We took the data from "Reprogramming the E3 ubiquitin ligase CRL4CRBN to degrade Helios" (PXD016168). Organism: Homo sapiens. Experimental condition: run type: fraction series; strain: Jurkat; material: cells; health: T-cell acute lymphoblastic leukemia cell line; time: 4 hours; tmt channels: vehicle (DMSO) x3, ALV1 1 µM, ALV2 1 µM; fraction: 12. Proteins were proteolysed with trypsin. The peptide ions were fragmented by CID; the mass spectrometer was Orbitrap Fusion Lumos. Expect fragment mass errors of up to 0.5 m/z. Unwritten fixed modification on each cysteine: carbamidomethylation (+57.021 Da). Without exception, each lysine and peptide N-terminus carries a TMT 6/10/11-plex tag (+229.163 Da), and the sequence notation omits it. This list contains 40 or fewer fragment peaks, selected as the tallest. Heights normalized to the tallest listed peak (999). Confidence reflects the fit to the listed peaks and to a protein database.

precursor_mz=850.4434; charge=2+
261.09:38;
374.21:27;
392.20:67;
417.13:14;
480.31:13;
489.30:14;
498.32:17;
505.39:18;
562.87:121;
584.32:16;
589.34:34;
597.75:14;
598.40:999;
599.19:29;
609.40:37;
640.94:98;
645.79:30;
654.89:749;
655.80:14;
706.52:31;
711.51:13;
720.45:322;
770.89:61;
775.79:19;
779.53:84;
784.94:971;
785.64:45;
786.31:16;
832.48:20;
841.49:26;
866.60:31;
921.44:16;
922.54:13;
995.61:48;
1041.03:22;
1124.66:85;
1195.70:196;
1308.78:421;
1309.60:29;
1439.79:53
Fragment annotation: 261.09 (y2), 374.21 (y3-H2O), 392.20 (y3), 505.39 (y4), 562.87 (b8(2+)), 589.34 (b9-H2O(2+)), 598.40 (b9(2+)), 609.40 (b3), 654.89 (b10(2+)), 720.45 (b11(2+)), 779.53 (b5), 784.94 (b12(2+)), 841.49 (prec-H2O(2+)), 866.60 (b6), 995.61 (b7), 1124.66 (b8), 1195.70 (b9), 1308.78 (b10), 1309.60 (b10 M+1), 1439.79 (b11)
Leading candidate: HLEGLSEEAIMEL
Estimated probability: 0.99
PTMs: only the fixed ones; Chemical formula: C71[13C]4H123N16[15N]O25S; Calculated mass: 1698.8701 Da; Matched intensity: 89%; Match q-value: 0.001; Protein: Phosphoglycerate mutase 1 (PGAM1, P18669); Location: 196-208; Taxon: Homo sapiens; Neutral mass: 1698.872 Da; Termini: one end was not made by the enzyme; Stretches of unproven order: H1-E3, G4-L5